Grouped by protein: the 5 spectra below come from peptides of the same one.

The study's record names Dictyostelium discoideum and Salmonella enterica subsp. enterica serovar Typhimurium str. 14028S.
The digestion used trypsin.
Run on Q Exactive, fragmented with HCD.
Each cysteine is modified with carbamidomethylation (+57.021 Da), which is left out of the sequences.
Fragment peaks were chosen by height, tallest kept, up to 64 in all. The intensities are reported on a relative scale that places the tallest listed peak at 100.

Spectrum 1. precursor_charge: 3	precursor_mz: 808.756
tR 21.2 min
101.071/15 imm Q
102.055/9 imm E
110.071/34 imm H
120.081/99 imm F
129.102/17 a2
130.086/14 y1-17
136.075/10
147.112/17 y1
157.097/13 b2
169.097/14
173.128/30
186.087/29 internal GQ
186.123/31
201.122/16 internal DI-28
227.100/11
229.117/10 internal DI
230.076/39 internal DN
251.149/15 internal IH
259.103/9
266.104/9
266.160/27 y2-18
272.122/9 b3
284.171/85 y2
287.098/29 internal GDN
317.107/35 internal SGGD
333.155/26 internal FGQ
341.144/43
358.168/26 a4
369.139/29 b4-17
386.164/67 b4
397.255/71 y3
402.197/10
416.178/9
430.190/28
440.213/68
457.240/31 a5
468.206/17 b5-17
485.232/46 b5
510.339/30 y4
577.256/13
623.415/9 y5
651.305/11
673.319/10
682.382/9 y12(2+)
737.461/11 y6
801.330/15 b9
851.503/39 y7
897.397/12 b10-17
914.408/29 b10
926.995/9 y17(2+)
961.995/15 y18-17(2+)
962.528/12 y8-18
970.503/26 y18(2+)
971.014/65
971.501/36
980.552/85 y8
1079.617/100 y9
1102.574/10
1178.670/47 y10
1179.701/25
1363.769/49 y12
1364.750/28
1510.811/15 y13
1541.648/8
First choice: VGDNVSGGDIFGQVVENNLIIHK
Chance of being right: 0.99

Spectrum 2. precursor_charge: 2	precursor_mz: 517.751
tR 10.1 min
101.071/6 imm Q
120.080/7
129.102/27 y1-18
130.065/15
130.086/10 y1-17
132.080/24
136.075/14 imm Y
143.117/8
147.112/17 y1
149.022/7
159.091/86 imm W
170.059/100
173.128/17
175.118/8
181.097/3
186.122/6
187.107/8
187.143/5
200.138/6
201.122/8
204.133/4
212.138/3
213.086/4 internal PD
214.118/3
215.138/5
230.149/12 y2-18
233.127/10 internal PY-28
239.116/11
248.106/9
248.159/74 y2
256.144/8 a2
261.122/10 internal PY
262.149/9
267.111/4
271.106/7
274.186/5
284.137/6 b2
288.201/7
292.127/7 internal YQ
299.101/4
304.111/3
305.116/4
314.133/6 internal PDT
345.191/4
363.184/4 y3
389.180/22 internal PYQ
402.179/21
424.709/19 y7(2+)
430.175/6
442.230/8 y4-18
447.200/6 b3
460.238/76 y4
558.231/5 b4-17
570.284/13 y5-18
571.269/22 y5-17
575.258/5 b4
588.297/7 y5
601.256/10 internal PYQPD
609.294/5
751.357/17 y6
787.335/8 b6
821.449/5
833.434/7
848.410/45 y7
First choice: WPYQPDTK
Chance of being right: 0.99

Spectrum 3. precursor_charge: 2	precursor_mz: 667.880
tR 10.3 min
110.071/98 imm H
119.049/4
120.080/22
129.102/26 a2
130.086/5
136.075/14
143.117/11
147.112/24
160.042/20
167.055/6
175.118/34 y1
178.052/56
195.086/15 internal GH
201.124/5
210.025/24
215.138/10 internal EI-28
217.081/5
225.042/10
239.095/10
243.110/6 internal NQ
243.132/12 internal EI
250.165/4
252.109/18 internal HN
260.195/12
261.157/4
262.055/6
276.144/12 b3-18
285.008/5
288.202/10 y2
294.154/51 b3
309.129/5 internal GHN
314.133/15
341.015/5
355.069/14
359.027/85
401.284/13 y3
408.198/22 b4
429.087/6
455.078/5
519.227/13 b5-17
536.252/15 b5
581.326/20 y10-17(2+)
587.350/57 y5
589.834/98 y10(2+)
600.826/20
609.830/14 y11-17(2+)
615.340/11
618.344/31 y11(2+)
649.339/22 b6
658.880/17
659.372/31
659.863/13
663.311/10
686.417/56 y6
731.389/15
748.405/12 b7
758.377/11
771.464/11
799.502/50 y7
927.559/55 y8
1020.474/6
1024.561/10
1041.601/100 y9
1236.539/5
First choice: VGHNQLVGEIIR
Chance of being right: 0.99

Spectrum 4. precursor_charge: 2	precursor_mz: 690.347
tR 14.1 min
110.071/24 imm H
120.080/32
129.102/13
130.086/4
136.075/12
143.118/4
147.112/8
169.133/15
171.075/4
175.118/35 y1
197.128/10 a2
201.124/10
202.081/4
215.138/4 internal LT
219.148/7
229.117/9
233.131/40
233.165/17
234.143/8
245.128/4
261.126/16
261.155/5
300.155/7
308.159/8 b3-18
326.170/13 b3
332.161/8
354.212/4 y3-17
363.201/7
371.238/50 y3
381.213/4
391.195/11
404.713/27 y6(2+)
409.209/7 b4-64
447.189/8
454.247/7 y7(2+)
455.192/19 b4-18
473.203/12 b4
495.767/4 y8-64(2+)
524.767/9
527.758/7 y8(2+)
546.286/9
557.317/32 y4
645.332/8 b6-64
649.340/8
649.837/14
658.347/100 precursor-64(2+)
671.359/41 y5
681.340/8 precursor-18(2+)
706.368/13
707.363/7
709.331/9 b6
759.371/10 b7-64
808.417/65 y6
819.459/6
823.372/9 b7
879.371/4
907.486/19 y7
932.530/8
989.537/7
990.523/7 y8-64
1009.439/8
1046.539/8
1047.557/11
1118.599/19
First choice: (pyro)-QLTM(ox)VHNWPVR
Chance of being right: 0.99

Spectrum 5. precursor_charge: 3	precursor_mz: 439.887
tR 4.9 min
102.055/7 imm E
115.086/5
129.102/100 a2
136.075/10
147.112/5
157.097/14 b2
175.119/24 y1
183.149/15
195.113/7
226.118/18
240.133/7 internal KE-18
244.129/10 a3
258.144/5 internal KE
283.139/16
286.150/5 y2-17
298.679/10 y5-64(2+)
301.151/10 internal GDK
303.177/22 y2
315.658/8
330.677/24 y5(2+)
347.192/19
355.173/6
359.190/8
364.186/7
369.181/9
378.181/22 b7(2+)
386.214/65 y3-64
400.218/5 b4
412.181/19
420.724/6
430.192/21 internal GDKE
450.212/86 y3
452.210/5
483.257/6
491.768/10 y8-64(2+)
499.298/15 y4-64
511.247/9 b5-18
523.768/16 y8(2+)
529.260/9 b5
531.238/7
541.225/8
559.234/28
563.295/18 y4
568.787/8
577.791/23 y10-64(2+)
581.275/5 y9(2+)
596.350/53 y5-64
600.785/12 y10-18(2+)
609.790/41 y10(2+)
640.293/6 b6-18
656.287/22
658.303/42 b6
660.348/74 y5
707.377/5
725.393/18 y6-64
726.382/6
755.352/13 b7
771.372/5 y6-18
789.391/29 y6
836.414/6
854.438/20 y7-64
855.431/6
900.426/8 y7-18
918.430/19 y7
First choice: VGDKEEPIM(ox)QR
Chance of being right: 0.99

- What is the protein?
  V-type proton ATPase catalytic subunit A (vatA, P54647, Dictyostelium discoideum).

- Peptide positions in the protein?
  VGHNQLVGEIIR (46-57), WPYQPDTK (134-141), VGDNVSGGDIFGQVVENNLIIHK (144-166), QLTMVHNWPVR (203-213), VGDKEEPIMQR (299-309).

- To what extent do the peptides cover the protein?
  covered=65; length=618 residues; coverage=11%